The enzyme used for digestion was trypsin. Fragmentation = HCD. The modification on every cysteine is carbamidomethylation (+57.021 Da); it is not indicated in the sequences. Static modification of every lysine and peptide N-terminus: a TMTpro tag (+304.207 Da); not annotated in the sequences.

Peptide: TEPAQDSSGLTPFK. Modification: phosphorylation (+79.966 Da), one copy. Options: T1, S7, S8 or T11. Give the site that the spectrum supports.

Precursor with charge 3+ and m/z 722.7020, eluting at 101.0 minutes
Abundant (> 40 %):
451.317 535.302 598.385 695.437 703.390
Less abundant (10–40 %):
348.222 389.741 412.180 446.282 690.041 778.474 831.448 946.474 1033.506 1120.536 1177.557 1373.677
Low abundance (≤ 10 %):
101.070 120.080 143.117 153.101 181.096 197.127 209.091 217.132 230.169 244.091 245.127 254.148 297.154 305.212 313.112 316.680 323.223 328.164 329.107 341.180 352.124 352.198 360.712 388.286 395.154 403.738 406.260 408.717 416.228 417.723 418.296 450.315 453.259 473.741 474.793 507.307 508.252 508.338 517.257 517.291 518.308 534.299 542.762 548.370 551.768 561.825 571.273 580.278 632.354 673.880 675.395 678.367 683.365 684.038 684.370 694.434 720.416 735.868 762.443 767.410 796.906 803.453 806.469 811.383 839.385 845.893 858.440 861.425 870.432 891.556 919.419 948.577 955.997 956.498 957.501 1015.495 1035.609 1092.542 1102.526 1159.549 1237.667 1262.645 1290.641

The ions b(8) at 1120.536, b(9) at 1177.557 and b(10) at 1290.641 fit T11 and not S8. Fits T11, not S7: b(7) at 1033.506, b(8) at 1120.536 and b(9) at 1177.557. Placement on T11 fits b(2) at 535.302, b(4) at 703.390 and b(6) at 946.474; placement on T1 does not. The modification is placed on T11, which gives TEPAQDSSGLT[Phospho]PFK.

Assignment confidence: 99%
Assignments: 451.317 (y(1)), 598.385 (y(2)), 695.437 (y(3)), 348.222 (y(3)++), 406.260 (b(1)), 535.302 (b(2)), 632.354 (b(3)), 703.390 (b(4)), 831.448 (b(5)), 946.474 (b(6)), 1033.506 (b(7)), 1120.536 (b(8)), 1177.557 (b(9)), 1290.641 (b(10)), 778.474 (y(4)-H3PO4), 858.440 (y(4)-H2O), 389.741 (y(4)-H3PO4++), 891.556 (y(5)-H3PO4), 446.282 (y(5)-H3PO4++), 948.577 (y(6)-H3PO4), 474.793 (y(6)-H3PO4++), 1035.609 (y(7)-H3PO4), 518.308 (y(7)-H3PO4++), 561.825 (y(8)-H3PO4++), 1237.667 (y(9)-H3PO4), 683.365 (y(10)-H3PO4++), 767.410 (y(12)-H3PO4++), 517.291 (b(2)-H2O), 1015.495 (b(7)-H2O), 1102.526 (b(8)-H2O), 1159.549 (b(9)-H2O), 1373.677 (b(11)-H3PO4), 507.307 (a(2)), 675.395 (a(4)), 803.453 (a(5)), 1092.542 (a(8)), 1262.645 (a(10)), 690.041 (prec-H3PO4+++), 217.132 (int(PF-CO)), 244.091 (int(QD)), 245.127 (int(PF)), 297.154 (int(PAQ)), 352.124 (int(GLT[Phospho])), 412.180 (int(PAQD)), 101.070 (imm(Q)), 120.080 (imm(F)), 305.212 (whole tag)